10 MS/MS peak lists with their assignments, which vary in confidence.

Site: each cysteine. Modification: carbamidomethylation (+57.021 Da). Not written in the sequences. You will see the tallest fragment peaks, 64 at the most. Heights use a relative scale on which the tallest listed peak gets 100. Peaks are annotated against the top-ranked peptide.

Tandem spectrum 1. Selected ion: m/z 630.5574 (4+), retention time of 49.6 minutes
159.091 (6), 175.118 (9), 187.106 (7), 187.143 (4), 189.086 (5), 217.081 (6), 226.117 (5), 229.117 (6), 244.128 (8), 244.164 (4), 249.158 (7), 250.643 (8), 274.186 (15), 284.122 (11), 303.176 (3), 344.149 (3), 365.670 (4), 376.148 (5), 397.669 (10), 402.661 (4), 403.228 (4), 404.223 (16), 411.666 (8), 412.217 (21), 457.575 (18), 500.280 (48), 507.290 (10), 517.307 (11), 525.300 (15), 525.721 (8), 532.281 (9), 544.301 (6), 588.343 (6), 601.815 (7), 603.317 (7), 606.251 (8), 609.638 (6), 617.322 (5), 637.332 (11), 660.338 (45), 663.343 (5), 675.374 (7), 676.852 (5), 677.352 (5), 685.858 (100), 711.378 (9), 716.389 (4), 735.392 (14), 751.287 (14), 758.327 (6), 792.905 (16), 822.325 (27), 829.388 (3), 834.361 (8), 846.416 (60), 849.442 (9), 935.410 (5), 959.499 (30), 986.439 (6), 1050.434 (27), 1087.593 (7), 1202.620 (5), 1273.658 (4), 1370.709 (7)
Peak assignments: 175.118: y1; 303.176: y2; 404.223: y3; 532.281: y4; 603.317: y5; 660.338: y6; 846.416: y7; 959.499: y8; 1087.593: y9; 544.301: y9++; 1202.620: y10; 601.815: y10++; 1273.658: y11; 637.332: y11++; 1370.709: y12; 685.858: y12++; 457.575: y12+++; 735.392: y13++; 792.905: y14++; 849.442: y15++; 217.081: b2; 751.287: b7; 376.148: b7++; 822.325: b8; 411.666: b8++; 935.410: b9; 1050.434: b10; 525.721: b10++; 829.388: y7-NH3; 676.852: y12-H2O++; 758.327: b8-CH4SO; 402.661: b8-H2O++; 986.439: b10-CH4SO; 189.086: a2; 229.117: int(ID); 244.128: int(KD); 284.122: int(PAD); 412.217: int(PADK); 525.300: int(PADKL); 711.378: int(PADKLW); 159.091: Imm-W; 677.352: y12-H2O++ isotope
Sequences that fit:
- SEKDSM[+15.9949]GAIDVPADKLWGAQTQR	confident, 99%
Theoretical neutral mass: 2518.2122 Da
Precursor mass error: -4.6 ppm

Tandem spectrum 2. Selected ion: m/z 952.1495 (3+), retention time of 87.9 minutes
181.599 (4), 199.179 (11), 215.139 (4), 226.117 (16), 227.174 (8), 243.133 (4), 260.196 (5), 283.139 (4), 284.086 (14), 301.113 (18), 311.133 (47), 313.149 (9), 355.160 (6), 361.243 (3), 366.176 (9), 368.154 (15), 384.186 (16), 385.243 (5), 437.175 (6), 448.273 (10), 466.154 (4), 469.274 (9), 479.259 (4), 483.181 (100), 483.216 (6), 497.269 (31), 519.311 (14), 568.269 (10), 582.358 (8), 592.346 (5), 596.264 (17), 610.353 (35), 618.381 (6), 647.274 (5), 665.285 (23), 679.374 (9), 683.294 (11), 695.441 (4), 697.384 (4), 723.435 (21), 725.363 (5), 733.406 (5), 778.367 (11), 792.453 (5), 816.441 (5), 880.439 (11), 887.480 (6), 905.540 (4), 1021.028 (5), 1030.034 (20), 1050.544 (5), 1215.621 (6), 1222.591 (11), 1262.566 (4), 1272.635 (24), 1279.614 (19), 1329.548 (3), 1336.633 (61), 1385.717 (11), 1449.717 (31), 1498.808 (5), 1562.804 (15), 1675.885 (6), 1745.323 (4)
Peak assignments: 260.196: y2; 361.243: y3; 448.273: y4; 519.311: y5; 618.381: y6; 733.406: y7; 880.439: y8; 1050.544: y10; 1222.591: y12; 1279.614: y13; 1336.633: y14; 1449.717: y15; 725.363: y15++; 1562.804: y16; 1675.885: y17; 1030.034: y21++; 311.133: b3; 368.154: b4; 483.181: b5; 596.264: b6; 683.294: b7; 816.441: y8-CH4SO; 887.480: y9-CH4SO; 1215.621: y13-CH4SO; 1272.635: y14-CH4SO; 1385.717: y15-CH4SO; 1498.808: y16-CH4SO; 1021.028: y21-H2O++; 466.154: b5-NH3; 665.285: b7-H2O; 778.367: b8-H2O; 283.139: a3; 568.269: a6; 199.179: int(LI-CO); 215.139: int(TL); 226.117: int(PQ); 227.174: int(LI); 301.113: int(QGD); 313.149: int(PQS); 384.186: int(PQSA); 385.243: int(SALI); 497.269: int(PQSAL); 610.353: int(PQSALI)
Sequences that fit:
- [-17.0265]-QAQGDISIPQSALIIGGGDVAM[+15.9949]DVASTLK	confident, 99%
Theoretical neutral mass: 2853.4430 Da
Precursor mass error: -5.7 ppm

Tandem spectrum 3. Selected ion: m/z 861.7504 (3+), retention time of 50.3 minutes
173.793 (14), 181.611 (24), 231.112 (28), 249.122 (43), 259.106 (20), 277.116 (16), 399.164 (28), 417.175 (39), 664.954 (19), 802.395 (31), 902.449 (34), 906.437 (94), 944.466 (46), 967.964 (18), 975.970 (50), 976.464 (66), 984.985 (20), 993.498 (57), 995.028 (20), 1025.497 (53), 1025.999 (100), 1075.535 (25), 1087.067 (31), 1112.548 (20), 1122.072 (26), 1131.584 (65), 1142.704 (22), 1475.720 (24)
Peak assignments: 906.437: y8; 1131.584: y10; 1475.720: y13; 802.395: y14++; 902.449: y16++; 975.970: y17++; 1025.497: y18++; 277.116: b2; 993.498: y18-CH4SO++; 259.106: b2-H2O; 417.175: b4-H2O; 249.122: a2; 976.464: y17++ isotope; 1025.999: y18++ isotope
Sequences that fit:
- EFASVVM[+15.9949]SLQENTPKPQNASAYR	fairly confident, 90%
Theoretical neutral mass: 2582.2435 Da
Precursor mass error: -5.5 ppm

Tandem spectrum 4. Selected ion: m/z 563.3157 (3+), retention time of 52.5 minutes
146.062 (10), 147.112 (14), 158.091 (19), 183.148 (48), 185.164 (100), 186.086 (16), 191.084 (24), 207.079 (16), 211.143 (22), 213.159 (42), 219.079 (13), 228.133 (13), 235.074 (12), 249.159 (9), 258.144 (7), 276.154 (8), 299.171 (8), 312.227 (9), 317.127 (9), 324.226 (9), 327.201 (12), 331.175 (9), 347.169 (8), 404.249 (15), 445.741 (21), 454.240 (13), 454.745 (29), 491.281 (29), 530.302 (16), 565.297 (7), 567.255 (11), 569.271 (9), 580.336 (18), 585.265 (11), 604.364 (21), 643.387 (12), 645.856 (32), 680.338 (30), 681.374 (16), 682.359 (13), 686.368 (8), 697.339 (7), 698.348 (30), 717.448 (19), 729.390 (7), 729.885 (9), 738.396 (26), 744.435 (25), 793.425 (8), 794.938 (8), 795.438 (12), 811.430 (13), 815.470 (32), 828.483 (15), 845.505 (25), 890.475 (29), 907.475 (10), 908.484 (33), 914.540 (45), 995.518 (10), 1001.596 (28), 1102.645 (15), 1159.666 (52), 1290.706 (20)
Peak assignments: 147.112: y1; 276.154: y2; 404.249: y3; 491.281: y4; 604.364: y5; 717.448: y6; 845.505: y7; 1001.596: y9; 1102.645: y10; 1159.666: y11; 580.336: y11++; 1290.706: y12; 645.856: y12++; 681.374: y13++; 738.396: y14++; 794.938: y15++; 213.159: b2; 327.201: b3; 258.144: y2-H2O; 828.483: y7-NH3; 729.390: y14-H2O++; 729.885: y14-NH3++; 569.271: b6-NH3; 185.164: a2; 158.091: int(NA-CO); 186.086: int(NA); 228.133: int(LN); 299.171: int(LNA); 317.127: int(NAM); 795.438: y15++ isotope
Sequences that fit:
- VLNAMGTGVQLLSKEK	confident, 99%
Theoretical neutral mass: 1686.9338 Da
Precursor mass error: -5.1 ppm

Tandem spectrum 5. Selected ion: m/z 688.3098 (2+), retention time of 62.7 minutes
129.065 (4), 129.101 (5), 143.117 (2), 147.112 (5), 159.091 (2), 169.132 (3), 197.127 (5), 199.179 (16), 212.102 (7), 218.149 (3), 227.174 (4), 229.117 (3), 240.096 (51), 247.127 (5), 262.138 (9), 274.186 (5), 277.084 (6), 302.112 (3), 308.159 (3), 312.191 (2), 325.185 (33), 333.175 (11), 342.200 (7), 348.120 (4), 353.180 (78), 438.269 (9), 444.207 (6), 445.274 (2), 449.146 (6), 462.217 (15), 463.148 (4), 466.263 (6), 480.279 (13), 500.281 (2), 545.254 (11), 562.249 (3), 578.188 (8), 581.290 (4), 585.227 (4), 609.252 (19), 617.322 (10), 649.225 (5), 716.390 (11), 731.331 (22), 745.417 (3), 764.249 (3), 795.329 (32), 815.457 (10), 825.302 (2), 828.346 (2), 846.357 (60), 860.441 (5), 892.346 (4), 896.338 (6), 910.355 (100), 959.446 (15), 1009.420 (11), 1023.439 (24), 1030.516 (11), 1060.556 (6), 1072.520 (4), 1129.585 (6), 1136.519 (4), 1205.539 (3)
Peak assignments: 147.112: y1; 262.138: y2; 333.175: y3; 462.217: y4; 609.252: y5; 795.329: y6; 910.355: y7; 1023.439: y8; 1136.519: y9; 240.096: b2; 353.180: b3; 466.263: b4; 581.290: b5; 129.101: y1-H2O; 444.207: y4-H2O; 545.254: y5-CH4SO; 731.331: y6-CH4SO; 846.357: y7-CH4SO; 892.346: y7-H2O; 959.446: y8-CH4SO; 1072.520: y9-CH4SO; 212.102: a2; 325.185: a3; 438.269: a4; 199.179: int(LI-CO); 227.174: int(LI); 229.117: int(ID); 277.084: int(M[+15.9949]E); 302.112: int(DW); 342.200: int(LID); 348.120: int(M[+15.9949]EA); 449.146: int(DWM[+15.9949]); 463.148: int(M[+15.9949]EAD); 578.188: int(DWM[+15.9949]E); 159.091: Imm-W
Sequences that fit:
- [-17.0265]-QQLIDWM[+15.9949]EADK	confident, 99%
Theoretical neutral mass: 1374.6126 Da
Precursor mass error: -5.5 ppm

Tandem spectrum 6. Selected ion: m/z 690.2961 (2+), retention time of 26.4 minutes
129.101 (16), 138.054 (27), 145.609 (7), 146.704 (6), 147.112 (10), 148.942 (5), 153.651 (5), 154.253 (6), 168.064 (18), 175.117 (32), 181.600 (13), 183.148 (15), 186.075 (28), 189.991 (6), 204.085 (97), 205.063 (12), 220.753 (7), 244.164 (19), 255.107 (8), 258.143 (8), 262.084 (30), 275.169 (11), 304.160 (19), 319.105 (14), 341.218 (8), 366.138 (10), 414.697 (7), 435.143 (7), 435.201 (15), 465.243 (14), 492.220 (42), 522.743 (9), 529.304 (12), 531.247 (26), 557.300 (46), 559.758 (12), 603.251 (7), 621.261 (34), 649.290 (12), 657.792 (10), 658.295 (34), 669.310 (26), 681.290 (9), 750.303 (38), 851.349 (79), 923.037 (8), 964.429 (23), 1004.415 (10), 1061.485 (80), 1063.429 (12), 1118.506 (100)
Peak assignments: 147.112: y1; 275.169: y2; 435.201: y3; 492.220: y4; 621.261: y5; 750.303: y6; 851.349: y7; 964.429: y8; 1061.485: y9; 531.247: y9++; 1118.506: y10; 559.758: y10++; 262.084: b3; 319.105: b4; 129.101: y1-H2O; 258.143: y2-NH3; 603.251: y5-H2O; 255.107: b4-CH4SO; 465.243: b6-CH4SO; 658.295: precursor-CH4SO++; 681.290: precursor-H2O++; 205.063: int(GM[+15.9949])
Sequences that fit:
- GGM[+15.9949]GPLTEEGCQK	confident, 99%
Theoretical neutral mass: 1378.5857 Da
Precursor mass error: -5.8 ppm

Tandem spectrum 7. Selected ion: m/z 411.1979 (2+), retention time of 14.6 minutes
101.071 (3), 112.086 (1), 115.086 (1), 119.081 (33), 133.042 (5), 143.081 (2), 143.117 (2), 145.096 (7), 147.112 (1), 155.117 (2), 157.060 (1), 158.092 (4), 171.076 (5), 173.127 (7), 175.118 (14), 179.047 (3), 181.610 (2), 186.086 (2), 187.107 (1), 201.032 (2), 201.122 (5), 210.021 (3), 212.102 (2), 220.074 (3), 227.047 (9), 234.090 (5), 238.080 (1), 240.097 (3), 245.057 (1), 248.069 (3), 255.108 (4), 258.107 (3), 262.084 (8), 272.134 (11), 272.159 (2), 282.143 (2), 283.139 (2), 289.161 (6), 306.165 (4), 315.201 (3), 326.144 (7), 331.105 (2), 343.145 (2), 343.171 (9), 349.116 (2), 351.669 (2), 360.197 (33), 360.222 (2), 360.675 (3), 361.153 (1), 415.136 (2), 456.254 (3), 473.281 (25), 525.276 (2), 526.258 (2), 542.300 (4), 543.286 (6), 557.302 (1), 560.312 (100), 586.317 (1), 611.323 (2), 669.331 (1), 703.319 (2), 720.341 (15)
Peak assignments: 175.118: y1; 289.161: y2; 360.197: y3; 473.281: y4; 560.312: y5; 720.341: y6; 360.675: y6++; 262.084: b2; 349.116: b3; 158.092: y1-NH3; 272.134: y2-NH3; 343.171: y3-NH3; 456.254: y4-NH3; 542.300: y5-H2O; 543.286: y5-NH3; 703.319: y6-NH3; 351.669: y6-H2O++; 331.105: b3-H2O; 234.090: a2; 173.127: int(SL-CO); 186.086: int(AN); 201.122: int(SL); 220.074: int(CS-CO); 248.069: int(CS); 272.159: int(SLA); 361.153: int(CSL); 112.086: Imm-R-NH3; 133.042: Imm-C(cam)
Sequences that fit:
- TCSLANR	confident, 99%
Theoretical neutral mass: 820.3861 Da
Precursor mass error: -5.9 ppm

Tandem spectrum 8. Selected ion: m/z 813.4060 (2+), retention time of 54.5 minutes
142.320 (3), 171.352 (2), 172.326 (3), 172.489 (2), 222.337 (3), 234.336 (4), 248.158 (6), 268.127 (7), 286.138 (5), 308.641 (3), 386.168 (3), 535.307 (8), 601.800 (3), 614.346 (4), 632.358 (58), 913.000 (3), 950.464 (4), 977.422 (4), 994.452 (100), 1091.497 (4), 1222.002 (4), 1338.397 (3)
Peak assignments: 535.307: y4; 632.358: y5; 994.452: b9; 1091.497: b10
Sequences that fit:
- [+42.0106]-DTTGMVYALPGRFR	doubtful, 30%

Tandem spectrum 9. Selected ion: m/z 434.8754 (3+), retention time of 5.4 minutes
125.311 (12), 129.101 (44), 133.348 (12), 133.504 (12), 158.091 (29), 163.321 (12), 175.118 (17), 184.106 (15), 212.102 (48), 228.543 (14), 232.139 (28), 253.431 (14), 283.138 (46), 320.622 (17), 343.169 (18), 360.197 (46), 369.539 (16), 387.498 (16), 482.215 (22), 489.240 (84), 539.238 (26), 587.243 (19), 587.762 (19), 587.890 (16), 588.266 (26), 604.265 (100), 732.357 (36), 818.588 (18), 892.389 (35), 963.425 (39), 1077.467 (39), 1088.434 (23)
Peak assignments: 175.118: y1; 232.139: y2; 360.197: y3; 489.240: y4; 604.265: y5; 732.357: y6; 892.389: y7; 963.425: y8; 482.215: y8++; 1077.467: y9; 539.238: y9++; 587.762: y10++; 158.091: y1-NH3; 343.169: y3-NH3; 587.243: y5-NH3; 184.106: int(PN-CO); 212.102: int(PN); 283.138: int(PNA); 588.266: y10++ isotope
Sequences that fit:
- KPNACKDEQGR	confident, 99%
Theoretical neutral mass: 1301.6146 Da
Precursor mass error: -7.9 ppm

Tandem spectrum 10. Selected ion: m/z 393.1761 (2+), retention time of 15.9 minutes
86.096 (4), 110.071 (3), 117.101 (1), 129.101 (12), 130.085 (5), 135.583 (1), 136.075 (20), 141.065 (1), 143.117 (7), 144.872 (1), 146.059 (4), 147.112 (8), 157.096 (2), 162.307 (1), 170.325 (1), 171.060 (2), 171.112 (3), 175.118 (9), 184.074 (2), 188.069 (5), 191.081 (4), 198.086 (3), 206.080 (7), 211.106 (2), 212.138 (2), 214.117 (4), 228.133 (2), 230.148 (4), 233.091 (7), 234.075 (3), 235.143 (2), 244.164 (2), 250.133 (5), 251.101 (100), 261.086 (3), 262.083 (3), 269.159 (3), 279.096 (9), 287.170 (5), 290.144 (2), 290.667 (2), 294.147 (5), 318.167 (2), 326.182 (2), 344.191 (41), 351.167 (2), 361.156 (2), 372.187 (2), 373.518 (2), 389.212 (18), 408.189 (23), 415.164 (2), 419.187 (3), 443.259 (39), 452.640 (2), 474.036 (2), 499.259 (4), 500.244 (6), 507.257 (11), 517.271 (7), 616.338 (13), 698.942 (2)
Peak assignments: 147.112: y1; 294.147: y2; 351.167: y3; 408.189: y4; 507.257: y5; 279.096: b2; 129.101: y1-H2O; 130.085: y1-NH3; 230.148: y2-CH4SO; 287.170: y3-CH4SO; 344.191: y4-CH4SO; 443.259: y5-CH4SO; 261.086: b2-H2O; 251.101: a2; 157.096: int(VG); 214.117: int(VGG); 262.083: int(GGM[+15.9949]); 136.075: Imm-Y
Sequences that fit:
- DYVGGM[+15.9949]K	confident, 99%
Theoretical neutral mass: 784.3425 Da
Precursor mass error: -6.2 ppm

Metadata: Proteolysis: trypsin. The instrument was Orbitrap Fusion Lumos, and the fragmentation method was HCD.